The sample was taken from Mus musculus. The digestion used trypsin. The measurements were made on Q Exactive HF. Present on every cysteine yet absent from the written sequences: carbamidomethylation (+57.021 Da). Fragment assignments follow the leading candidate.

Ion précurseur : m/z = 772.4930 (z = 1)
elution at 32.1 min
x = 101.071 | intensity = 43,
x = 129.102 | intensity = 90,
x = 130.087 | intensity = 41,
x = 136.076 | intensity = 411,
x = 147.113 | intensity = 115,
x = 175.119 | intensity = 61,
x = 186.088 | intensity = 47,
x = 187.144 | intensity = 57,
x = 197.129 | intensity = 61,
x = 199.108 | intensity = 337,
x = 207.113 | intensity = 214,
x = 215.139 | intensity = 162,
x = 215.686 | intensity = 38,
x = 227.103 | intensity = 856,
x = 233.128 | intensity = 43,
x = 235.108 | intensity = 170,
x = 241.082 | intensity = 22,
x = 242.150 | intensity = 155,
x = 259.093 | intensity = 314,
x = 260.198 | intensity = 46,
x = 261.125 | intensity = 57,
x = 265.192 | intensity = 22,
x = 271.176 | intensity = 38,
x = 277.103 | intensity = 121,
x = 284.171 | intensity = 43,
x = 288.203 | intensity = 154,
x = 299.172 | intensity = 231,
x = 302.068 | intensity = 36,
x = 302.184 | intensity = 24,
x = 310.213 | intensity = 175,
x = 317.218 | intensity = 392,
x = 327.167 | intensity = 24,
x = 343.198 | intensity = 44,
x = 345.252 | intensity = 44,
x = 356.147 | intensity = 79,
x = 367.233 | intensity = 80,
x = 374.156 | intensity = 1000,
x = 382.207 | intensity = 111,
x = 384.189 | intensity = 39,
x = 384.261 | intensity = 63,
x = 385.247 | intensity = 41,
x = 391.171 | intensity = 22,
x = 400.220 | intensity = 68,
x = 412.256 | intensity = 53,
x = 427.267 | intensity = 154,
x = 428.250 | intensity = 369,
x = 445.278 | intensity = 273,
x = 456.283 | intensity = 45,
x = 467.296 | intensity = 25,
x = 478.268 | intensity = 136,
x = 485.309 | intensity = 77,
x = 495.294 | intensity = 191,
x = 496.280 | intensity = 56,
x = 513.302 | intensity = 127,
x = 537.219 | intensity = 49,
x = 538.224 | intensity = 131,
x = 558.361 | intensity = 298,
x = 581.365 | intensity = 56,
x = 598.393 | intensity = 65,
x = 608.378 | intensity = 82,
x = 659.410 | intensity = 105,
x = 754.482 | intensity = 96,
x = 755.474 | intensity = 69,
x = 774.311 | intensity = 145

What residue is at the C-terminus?
That is lysine (K).

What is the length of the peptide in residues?
It has 7 residues.

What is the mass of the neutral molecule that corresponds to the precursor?
771.486 Da [(m/z − 1.00728) × 1].

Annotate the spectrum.
imm Q 101.071, y1-H2O 129.102, y1 147.113, a2 187.144, b2 215.139, y2 260.198, int(IQG) 299.172, y3 317.218, int(TIQ) 343.198, int(TIQG) 400.220, int(IQGL) 412.256, y4-H2O 427.267, y4-NH3 428.250, y4 445.278, b4 456.283, a5 485.309, b5-H2O 495.294, b5-NH3 496.280, b5 513.302, y5 558.361, b6-H2O 608.378, y6 659.410, precursor-H2O 754.482, precursor-NH3 755.474

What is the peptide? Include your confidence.
LTIQGLK
Posterior probability: 0.99

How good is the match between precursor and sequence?
Calculated m/z: 772.4927; error: +0.4 ppm.

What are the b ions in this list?
b2, b4 and b5.

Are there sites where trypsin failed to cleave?
None present.

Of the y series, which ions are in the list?
y1, y2, y3, y4, y5 and y6.